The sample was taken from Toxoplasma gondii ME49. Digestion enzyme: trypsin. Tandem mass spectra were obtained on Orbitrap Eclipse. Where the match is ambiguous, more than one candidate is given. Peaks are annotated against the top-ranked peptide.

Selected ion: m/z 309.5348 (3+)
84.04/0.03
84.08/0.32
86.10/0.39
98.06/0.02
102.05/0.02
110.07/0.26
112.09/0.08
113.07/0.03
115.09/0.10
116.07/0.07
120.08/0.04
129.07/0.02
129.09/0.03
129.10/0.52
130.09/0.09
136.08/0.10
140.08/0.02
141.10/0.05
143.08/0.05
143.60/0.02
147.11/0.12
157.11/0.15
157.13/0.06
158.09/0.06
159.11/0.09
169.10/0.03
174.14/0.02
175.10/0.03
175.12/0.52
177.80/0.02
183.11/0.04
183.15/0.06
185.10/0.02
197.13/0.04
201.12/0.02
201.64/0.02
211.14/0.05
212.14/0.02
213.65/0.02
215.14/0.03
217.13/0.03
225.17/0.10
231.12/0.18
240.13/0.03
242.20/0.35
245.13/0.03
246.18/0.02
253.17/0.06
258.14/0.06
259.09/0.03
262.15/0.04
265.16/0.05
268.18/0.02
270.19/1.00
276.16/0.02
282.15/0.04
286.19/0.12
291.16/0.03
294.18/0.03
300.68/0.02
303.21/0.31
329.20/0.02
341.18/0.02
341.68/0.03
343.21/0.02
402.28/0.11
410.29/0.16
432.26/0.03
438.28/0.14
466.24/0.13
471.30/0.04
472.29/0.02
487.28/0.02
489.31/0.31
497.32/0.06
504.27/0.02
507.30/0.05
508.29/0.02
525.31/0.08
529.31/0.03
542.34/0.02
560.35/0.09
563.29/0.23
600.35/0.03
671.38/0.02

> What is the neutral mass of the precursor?
925.583 Da = 3 × (m/z − 1.00728).

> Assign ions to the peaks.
{"84.08": "imm(K-NH3)", "86.10": "imm(L/I)", "112.09": "imm(R-NH3)", "141.10": "int. PA-CO", "143.60": "y2-NH3 2+", "157.11": "y1-H2O", "158.09": "y1-NH3", "169.10": "int. PA", "175.12": "y1", "183.15": "int. LP-CO", "201.64": "y3 2+", "211.14": "int. LP", "240.13": "int. ASV-H2O", "242.20": "a2", "253.17": "b2-NH3", "258.14": "int. ASV", "270.19": "b2", "286.19": "y2-NH3", "303.21": "y2", "329.20": "y6 2+", "402.28": "y3", "410.29": "a4", "438.28": "b4", "471.30": "y4-H2O", "472.29": "y4-NH3", "489.31": "y4", "497.32": "a5", "507.30": "b5-H2O", "508.29": "b5-NH3", "525.31": "b5", "542.34": "y5-H2O", "560.35": "y5"}

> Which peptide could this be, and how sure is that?
RLPASVKR
Posterior probability: 99%
Could also be: none found